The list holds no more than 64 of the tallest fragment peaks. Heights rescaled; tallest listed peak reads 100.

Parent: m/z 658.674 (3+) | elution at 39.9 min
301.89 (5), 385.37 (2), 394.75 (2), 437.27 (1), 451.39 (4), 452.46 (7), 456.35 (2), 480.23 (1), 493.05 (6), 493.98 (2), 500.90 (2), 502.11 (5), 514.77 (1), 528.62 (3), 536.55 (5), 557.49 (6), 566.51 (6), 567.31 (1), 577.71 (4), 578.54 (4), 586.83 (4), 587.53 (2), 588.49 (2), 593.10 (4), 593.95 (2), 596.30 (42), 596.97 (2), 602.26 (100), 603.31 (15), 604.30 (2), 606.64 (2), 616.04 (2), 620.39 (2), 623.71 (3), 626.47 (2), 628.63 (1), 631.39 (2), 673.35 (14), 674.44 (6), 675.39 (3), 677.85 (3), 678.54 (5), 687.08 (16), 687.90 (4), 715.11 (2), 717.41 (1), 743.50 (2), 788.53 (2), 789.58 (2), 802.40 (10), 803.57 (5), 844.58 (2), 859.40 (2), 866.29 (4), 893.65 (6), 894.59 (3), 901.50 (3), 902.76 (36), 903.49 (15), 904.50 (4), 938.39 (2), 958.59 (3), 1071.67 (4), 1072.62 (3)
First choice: VAPEDHPVLLTEAPM[+15.9949]NPK
Probability correct: 98%
Modifications: oxidation on M15; Intensity explained: 67%; Protein: Actin (O65204); Protein positions: 98-115
Interpreted peaks:
301.89 5 ?
385.37 2 ?
394.75 2 ?
437.27 1 ?
451.39 4 ?
452.46 7 ?
456.35 2 ?
480.23 1 ?
493.05 6 ?
493.98 2 ?
500.90 2 ?
502.11 5 ?
514.77 1 ?
528.62 3 ?
536.55 5 b10²⁺
557.49 6 ?
566.51 6 ?
567.31 1 ?
577.71 4 ?
578.54 4 ?
586.83 4 b11²⁺
587.53 2 ?
588.49 2 ?
593.10 4 ?
593.95 2 ?
596.30 42 y16-H2O³⁺
596.97 2 ?
602.26 100 y5
603.31 15 y5 isotope
604.30 2 ?
606.64 2 ?
616.04 2 ?
620.39 2 ?
623.71 3 ?
626.47 2 ?
628.63 1 ?
631.39 2 ?
673.35 14 y6
674.44 6 y6 isotope
675.39 3 ?
677.85 3 ?
678.54 5 ?
687.08 16 b13²⁺
687.90 4 ?
715.11 2 ?
717.41 1 ?
743.50 2 ?
788.53 2 ?
789.58 2 ?
802.40 10 y7
803.57 5 y7 isotope
844.58 2 ?
859.40 2 ?
866.29 4 ?
893.65 6 ?
894.59 3 ?
901.50 3 ?
902.76 36 y16²⁺
903.49 15 y8
904.50 4 y8 isotope
938.39 2 ?
958.59 3 b9
1071.67 4 b10
1072.62 3 b10 isotope

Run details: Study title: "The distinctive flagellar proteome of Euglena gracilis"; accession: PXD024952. Sampled organism(s): Euglena gracilis. Proteomic study of the flagella and pellicle of the photosynthetic protist Euglena gracilis. Isolated flagellar and pellicle fractions were each compared with whole cell lysate, three replicates each, to find proteins enriched in each fraction. Conditions of this sample: strain: Z1; medium: Hutner's medium; material: flagellar fraction. Protease for the digest: trypsin. Measured on LTQ Orbitrap Velos (CID). Expect fragment mass errors of up to 0.5 m/z.